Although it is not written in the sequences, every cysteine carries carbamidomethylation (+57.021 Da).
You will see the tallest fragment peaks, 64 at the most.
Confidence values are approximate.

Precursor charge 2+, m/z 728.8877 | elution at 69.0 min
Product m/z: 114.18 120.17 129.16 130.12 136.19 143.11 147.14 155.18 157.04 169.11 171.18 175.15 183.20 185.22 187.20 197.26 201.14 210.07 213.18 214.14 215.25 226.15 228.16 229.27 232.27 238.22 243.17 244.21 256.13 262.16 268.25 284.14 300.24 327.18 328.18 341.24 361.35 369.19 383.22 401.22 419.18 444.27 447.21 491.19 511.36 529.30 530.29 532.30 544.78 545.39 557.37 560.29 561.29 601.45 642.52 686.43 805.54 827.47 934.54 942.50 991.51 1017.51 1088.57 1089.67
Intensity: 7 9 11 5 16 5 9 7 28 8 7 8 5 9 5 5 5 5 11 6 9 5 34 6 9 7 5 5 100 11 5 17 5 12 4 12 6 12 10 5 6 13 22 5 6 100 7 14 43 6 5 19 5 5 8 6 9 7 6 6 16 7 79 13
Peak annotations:
* 129.16 = a2 or y1-H2O
* 136.19 = immonium Y
* 147.14 = y1
* 157.04 = b2
* 228.16 = a3
* 238.22 = b3-H2O
* 256.13 = b3
* 262.16 = y2
* 341.24 = a4
* 361.35 = y3
* 369.19 = b4
* 511.36 = y5-H2O
* 529.30 = y5
* 530.29 = y5 iso1
* 544.78 = y10^2
* 601.45 = y11^2
* 642.52 = y6
* 805.54 = y7
* 934.54 = y8
* 991.51 = y9
* 1088.57 = y10
* 1089.67 = y10 iso1
Peptide: [Acetyl]-GGVIPGEYIPAVDK
Reliability: 85%
Alternatives: none
Chemical formula: C67H105N15O21
Monoisotopic mass: 1455.7609 Da
Precursor mass error: -0.1 ppm
Measured neutral mass: 1455.761 Da

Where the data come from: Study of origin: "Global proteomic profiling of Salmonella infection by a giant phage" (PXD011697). Sample organism: Salmonella phage SPN3US. Recorded for this sample: material: cells; medium: M9CA medium with glucose. The proteins had been digested by trypsin. Spectra were acquired on Orbitrap Fusion Lumos. Fragment masses are of low resolution, good to about 0.5 m/z.